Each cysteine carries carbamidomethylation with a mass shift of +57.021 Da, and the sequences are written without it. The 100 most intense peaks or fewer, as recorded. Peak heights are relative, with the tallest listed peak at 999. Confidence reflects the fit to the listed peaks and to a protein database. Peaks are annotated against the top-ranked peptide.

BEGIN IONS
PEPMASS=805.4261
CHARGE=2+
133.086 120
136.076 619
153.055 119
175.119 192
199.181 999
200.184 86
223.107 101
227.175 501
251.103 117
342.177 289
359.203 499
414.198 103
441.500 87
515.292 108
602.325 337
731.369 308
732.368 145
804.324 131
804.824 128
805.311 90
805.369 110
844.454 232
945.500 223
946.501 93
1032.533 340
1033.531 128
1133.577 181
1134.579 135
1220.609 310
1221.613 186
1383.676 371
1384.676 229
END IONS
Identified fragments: 175.119 is y1 | 359.203 is y3 | 515.292 is y5 | 602.325 is y6 | 731.369 is y7 | 844.454 is y8 | 945.500 is y9 | 1032.533 is y10 | 1133.577 is y11 | 1220.609 is y12 | 1383.676 is y13 | 227.175 is b2 | 342.177 is y3-NH3 | 199.181 is a2 | 223.107 is int(YS-CO) | 251.103 is int(YS) | 136.076 is immonium Y | 200.184 is a2 13C | 732.368 is y7 13C | 946.501 is y9 13C | 1033.531 is y10 13C | 1134.579 is y11 13C | 1221.613 is y12 13C | 1384.676 is y13 13C
Putative peptide: LIYSTSTLESGVPSR
ID confidence: 0.99
Alternatives: n/a
PTMs: none | Formula: C70H116N18O25 | Calculated mass: 1608.8359 Da | Error: +1.1 ppm | Explained intensity: 88% | Bonds covered: 11 of 14 | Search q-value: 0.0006 | Protein match: Ig-like domain-containing protein (A0ABK0LI92)

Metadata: The sample comes from Rattus norvegicus. Conditions of this sample: method: nanoLC-MS/MS, data-dependent acquisition, label-free. Digest: trypsin.